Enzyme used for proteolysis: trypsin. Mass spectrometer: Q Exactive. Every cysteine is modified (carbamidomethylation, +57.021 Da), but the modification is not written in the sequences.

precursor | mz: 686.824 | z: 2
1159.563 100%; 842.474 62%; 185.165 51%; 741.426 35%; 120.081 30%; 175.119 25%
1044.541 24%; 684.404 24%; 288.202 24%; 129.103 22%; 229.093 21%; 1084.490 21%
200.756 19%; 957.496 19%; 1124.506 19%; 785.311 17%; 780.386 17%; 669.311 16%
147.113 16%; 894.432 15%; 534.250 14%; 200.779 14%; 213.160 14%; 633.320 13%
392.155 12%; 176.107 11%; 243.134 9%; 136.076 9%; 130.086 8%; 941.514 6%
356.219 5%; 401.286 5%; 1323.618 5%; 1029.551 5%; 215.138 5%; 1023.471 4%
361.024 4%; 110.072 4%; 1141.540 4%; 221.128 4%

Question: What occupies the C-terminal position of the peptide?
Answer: R, arginine.

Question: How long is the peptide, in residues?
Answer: 11 amino acid residues.

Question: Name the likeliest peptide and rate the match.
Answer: FTTENFVTEER
ID confidence: 99%
Could also be: nothing close

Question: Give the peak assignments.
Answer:
120.081  Imm-F
175.119  y1
1124.506  y9
780.386  y6
894.432  y7
534.250  y4
633.320  y5
1023.471  y8
221.128  a2
Probable second peptide in the scan: LVDSDTGPGEILR (2+), giving b2 213.160, y2 288.202, y3 401.286, y6 684.404, y7 741.426, y8 842.474, y9 957.496, y11 1159.563